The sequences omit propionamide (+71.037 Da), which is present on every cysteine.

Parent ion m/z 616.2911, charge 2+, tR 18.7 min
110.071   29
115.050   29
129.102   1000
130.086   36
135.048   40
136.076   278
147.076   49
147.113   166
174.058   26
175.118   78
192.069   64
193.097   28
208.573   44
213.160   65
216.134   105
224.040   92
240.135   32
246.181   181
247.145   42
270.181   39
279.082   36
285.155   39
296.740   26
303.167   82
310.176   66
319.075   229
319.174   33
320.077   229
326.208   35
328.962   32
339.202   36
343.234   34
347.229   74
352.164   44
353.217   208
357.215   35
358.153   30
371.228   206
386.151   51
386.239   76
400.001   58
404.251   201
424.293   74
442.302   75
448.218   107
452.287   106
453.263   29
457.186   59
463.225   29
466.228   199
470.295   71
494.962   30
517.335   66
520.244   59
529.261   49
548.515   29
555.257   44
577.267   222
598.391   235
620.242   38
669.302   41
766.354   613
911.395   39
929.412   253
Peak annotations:
147.113	y(1)
310.176	y(2)
555.257	y(4)
669.302	y(5)
766.354	y(6)
929.412	y(7)
529.261	y(8)++
303.167	b(3)
466.228	b(4)
129.102	y(1)-H2O
130.086	y(1)-NH3
285.155	b(3)-H2O
448.218	b(4)-H2O
147.076	a(2)
386.151	int. PNC
457.186	int. PNCA
136.076	immonium Y
Interpretation: SSKYPNCAYK - firm, 99%
PTMs: only the fixed ones
Share of listed intensity explained: 46%
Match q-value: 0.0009
Species: Bos taurus
Precursor neutral mass: 1230.568 Da

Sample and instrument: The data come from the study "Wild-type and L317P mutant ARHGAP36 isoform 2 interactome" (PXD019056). Source organism: Mus musculus. Sample details: strain: NIH-3T3; material: fibroblast cells; treatment: retroviral transduction of ARHGAP36-LAP; time: 24 hours after transduction; medium: DMEM with 10% calf serum; extract: LAP tandem affinity purification (anti-GFP and S-protein beads), on-bead digest. Digested with trypsin.